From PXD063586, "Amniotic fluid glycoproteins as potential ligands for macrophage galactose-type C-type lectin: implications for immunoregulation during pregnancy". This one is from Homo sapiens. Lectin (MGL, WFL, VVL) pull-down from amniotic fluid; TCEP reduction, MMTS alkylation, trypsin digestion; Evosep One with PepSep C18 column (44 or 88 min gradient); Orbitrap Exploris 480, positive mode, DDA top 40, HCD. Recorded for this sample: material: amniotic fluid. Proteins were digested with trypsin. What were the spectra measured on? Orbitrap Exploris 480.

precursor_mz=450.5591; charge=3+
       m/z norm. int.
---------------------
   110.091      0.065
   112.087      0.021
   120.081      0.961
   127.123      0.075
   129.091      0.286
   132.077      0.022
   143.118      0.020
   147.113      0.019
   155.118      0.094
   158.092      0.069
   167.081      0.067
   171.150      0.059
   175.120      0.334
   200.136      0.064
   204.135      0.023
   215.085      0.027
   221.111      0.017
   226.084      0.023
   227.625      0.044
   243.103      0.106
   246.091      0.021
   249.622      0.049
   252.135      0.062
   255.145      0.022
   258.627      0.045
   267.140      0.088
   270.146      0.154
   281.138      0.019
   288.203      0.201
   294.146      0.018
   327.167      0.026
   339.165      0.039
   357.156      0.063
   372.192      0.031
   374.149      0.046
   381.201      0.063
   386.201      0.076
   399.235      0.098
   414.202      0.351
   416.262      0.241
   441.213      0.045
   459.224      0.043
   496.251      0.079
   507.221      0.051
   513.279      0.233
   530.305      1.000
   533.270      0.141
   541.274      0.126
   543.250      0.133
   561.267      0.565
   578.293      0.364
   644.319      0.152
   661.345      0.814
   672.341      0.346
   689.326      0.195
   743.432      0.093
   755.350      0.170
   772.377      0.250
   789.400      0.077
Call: [+26.0157]-KDSGFQMNQLR
How sure: 0.90
Calculated monoisotopic mass: 1348.6558 Da; Error: -0.2 ppm; Matched intensity: 70%; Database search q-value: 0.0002; Protein match: Serotransferrin (TF, P02787); Protein positions: 122-132; Protein's organism: Homo sapiens; Precursor neutral mass: 1348.655 Da; Order taken from the database: S3-G4
Ions assigned:
| m/z | ion |
|---|---|
| 112.087 | immonium R-NH3 |
| 120.081 | immonium F |
| 127.123 | a1 |
| 155.118 | b1 |
| 158.092 | y1-NH3 |
| 175.120 | y1 |
| 246.091 | internal-MN |
| 252.135 | b2-H2O |
| 270.146 | b2 |
| 281.138 | b5 2+ |
| 288.203 | y2 |
| 339.165 | b3-H2O |
| 374.149 | internal-QMN |
| 386.201 | a4 |
| 399.235 | y3-NH3 |
| 414.202 | b4 |
| 416.262 | y3 |
| 513.279 | y4-NH3 |
| 530.305 | y4 |
| 533.270 | a5 |
| 561.267 | b5 |
| 644.319 | y5-NH3 |
| 661.345 | y5 |
| 689.326 | b6 |
| 772.377 | y6-NH3 |
| 789.400 | y6 |